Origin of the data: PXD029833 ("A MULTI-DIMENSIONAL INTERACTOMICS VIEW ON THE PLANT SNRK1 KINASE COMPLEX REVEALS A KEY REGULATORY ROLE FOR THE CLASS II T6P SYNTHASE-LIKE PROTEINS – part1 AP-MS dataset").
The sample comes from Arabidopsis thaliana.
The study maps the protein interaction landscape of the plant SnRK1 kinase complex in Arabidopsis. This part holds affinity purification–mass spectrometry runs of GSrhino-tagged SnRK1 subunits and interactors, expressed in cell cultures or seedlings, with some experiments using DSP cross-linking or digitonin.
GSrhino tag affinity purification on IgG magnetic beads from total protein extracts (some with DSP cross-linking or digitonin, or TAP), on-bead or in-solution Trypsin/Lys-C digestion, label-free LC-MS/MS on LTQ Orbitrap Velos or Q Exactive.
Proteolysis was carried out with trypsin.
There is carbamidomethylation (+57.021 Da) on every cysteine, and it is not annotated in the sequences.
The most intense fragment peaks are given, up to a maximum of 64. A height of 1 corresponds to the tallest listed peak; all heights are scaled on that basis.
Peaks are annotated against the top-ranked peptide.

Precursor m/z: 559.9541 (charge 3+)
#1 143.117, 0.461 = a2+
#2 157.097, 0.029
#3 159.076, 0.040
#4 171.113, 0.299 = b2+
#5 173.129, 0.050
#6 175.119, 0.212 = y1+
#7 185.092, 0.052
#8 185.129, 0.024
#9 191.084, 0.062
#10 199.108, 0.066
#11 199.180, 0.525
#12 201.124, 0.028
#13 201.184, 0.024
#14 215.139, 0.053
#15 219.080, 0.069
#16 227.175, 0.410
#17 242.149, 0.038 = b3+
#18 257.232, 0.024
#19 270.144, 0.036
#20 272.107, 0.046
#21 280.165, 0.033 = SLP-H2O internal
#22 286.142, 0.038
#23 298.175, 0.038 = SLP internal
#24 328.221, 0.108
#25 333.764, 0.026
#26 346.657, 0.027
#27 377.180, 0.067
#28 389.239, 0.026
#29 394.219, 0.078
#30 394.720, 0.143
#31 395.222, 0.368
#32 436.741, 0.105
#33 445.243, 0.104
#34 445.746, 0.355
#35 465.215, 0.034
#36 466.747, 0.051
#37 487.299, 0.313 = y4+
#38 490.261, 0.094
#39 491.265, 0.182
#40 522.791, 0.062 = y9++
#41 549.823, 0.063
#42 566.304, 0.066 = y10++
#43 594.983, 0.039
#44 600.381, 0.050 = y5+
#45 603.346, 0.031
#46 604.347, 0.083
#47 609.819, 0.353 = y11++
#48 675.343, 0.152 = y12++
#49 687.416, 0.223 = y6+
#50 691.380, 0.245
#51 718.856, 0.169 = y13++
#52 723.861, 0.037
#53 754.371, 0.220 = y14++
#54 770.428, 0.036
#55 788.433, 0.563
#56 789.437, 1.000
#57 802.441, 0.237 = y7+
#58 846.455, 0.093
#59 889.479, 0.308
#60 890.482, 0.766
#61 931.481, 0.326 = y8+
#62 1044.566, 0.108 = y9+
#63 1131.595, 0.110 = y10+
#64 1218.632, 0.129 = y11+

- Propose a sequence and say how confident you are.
  GLASMSSLEDSLPSKR (secure, 99%)